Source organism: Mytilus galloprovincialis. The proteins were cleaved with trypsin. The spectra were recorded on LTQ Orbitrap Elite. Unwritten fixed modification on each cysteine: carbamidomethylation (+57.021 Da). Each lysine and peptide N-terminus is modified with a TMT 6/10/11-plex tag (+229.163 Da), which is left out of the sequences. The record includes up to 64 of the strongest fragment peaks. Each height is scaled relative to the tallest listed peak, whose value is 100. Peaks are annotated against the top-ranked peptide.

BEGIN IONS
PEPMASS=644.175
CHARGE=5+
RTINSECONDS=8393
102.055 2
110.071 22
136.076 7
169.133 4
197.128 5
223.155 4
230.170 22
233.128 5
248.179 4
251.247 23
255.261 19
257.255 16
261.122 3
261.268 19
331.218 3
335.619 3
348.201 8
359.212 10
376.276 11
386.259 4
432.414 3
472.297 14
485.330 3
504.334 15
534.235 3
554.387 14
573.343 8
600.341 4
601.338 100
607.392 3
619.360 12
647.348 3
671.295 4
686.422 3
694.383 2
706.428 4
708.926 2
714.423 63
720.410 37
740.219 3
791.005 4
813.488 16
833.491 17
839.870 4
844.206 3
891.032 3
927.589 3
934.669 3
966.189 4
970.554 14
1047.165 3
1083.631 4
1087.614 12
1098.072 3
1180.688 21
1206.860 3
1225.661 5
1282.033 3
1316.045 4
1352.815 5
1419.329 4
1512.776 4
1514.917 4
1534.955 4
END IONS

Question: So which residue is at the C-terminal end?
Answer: K (lysine).

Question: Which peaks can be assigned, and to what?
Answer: 601.34 b3, 714.42 b4, 720.41 y4, 230.17 tag ion, 110.07 imm. H, 1180.69 y8, 833.49 y5, 813.49 b5, 504.33 y2, 472.30 b2, 970.55 y6, 554.39 internal-PVK, 619.36 y3, 376.28 y1, 359.21 b1, 573.34 a3, 348.20 internal-HPL, 136.08 imm. Y, 197.13 internal-VP, 233.13 internal-PY-CO, 169.13 internal-VP-CO, 1083.63 y7, 671.30 internal-PYLCH, 331.22 a1, 927.59 internal-PVKPYL, 534.24 internal-PYLC, 261.12 internal-PY, 102.06 imm. E

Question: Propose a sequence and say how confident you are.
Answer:
1. EIEIVPVKPYLCHPLHITDQK - 0.99